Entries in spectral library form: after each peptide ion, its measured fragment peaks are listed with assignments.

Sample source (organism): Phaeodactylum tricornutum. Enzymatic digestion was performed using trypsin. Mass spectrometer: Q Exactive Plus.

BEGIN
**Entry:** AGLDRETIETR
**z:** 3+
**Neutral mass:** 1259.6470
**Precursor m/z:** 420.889
# Ion m/z  Abundance  label
88.040  4.87  imm(D)
99.485  3.71
101.071  28.44  a2
102.055  21.80  imm(E)
110.071  34.69
112.087  9.55  imm(R-NH3)
113.070  4.45
115.086  5.29
116.070  3.84
120.080  19.42
129.065  24.52  b2
129.102  54.00
130.086  8.14
136.075  18.18
141.101  4.40
142.122  4.33
143.117  42.85  int. GL-CO
147.112  13.10
149.022  9.82
158.092  11.32  y1-NH3
167.092  38.50
171.112  8.04  int. GL
175.118  54.30  y1
183.112  5.49
186.122  3.45
187.143  17.82  int. TI-CO
197.127  10.49  int. TI-H2O
201.122  4.82
204.132  5.56
213.085  3.40
215.137  12.14  int. TI
253.091  9.42
257.160  4.12
259.139  9.16  y2-NH3
276.166  72.22  y2
297.154  9.57
335.195  21.85
359.694  5.39
387.198  3.62  y3-H2O
400.225  4.45
405.207  24.52  y3
415.211  3.95  precursor-NH3+++
424.218  3.67
452.744  26.20  y7++
472.224  3.96
475.301  3.76
510.259  27.10  y8++
513.313  25.07
518.293  11.51  y4
558.290  4.53  y9-NH3++
566.798  35.28  y9++
568.314  18.41
572.298  3.44
586.300  10.22  y10-H2O++
595.310  100.00  y10++
619.333  4.07  y5
627.349  14.53
672.333  3.64
718.380  4.75
728.396  5.37
748.375  9.85  y6
785.411  3.49
857.424  4.12
914.445  11.58
END
Estimated confidence: near certain